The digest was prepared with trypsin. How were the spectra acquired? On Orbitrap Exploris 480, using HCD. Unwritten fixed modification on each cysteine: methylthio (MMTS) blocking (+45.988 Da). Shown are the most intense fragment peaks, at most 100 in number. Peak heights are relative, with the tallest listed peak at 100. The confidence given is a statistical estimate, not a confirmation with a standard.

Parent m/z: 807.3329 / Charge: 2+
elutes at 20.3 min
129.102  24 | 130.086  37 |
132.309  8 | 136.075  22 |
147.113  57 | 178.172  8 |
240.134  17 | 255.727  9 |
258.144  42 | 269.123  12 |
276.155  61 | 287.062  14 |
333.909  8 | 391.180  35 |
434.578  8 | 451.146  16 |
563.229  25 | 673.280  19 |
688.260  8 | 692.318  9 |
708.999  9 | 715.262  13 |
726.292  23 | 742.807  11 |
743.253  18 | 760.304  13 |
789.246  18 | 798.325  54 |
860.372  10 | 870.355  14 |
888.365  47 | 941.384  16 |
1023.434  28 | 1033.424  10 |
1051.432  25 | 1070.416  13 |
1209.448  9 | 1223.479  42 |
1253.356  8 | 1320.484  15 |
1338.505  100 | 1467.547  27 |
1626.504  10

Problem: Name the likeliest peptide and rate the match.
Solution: EREEESQYGDDEK
Estimated confidence: 99%

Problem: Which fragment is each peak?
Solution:
- y1-H2O, 129.102
- y1-NH3, 130.086
- Imm-Y, 136.075
- y1, 147.113
- y2-H2O, 258.144
- b2-NH3, 269.123
- y2, 276.155
- y3, 391.180
- internal YGDD, 451.146
- y5, 563.229
- b5, 673.280
- y6, 726.292
- y12^2, 742.807
- b6, 760.304
- precursor-H2O^2, 798.325
- a7, 860.372
- b7-H2O, 870.355
- b7, 888.365
- y8, 941.384
- a8, 1023.434
- b8-H2O, 1033.424
- b8, 1051.432
- y9, 1070.416
- b10, 1223.479
- b11-H2O, 1320.484
- b11, 1338.505
- b12, 1467.547

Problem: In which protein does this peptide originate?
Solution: Uncharacterized protein (AXG93_223s1080, A0A176W730), residues 141 to 153.